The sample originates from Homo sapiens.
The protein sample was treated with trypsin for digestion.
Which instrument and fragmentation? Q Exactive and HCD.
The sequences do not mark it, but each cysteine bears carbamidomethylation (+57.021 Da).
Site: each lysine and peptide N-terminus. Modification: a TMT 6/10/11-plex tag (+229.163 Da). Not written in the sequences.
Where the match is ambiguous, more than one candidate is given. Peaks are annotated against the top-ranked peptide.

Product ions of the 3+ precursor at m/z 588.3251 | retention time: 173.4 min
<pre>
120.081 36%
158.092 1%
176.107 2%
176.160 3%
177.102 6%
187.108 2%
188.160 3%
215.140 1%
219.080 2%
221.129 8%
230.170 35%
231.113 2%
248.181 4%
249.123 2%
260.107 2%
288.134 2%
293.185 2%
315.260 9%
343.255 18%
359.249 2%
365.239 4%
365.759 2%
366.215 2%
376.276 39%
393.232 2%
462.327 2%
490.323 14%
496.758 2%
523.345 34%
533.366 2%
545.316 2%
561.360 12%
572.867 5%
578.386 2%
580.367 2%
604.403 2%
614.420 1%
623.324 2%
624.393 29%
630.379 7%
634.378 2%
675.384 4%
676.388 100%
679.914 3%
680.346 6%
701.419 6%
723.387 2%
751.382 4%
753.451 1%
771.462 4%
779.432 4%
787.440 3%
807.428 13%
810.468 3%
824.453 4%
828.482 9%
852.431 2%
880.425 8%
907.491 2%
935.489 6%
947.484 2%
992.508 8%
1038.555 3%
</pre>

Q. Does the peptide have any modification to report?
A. No, none to report.

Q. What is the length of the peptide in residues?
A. Peptide length = 11 residues.

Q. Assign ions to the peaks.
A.
* 120.081 = imm(F)
* 221.129 = internal FT-CO
* 230.170 = intact tag
* 231.113 = internal FT-H2O
* 249.123 = internal FT
* 260.107 = internal MQ
* 315.260 = a1
* 343.255 = b1
* 359.249 = y1-NH3
* 376.276 = y1
* 462.327 = a2
* 490.323 = b2
* 523.345 = y2
* 533.366 = a3
* 561.360 = b3
* 624.393 = y3
* 676.388 = b4
* 753.451 = y4-H2O
* 771.462 = y4
* 779.432 = a5
* 807.428 = b5
* 810.468 = y5-H2O
* 828.482 = y5
* 907.491 = a6
* 935.489 = b6
* 992.508 = b7

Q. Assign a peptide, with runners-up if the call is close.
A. IFADMQGFTFK [almost certain, 99%]

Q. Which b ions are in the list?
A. b1, b2, b3, b4, b5, b6 and b7.

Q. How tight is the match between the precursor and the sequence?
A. Since the calculated m/z is 588.3249, the error works out to +0.3 ppm.

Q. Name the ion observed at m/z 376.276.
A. What appears at m/z 376.276 is y1, namely the last residue (K), charge 1+.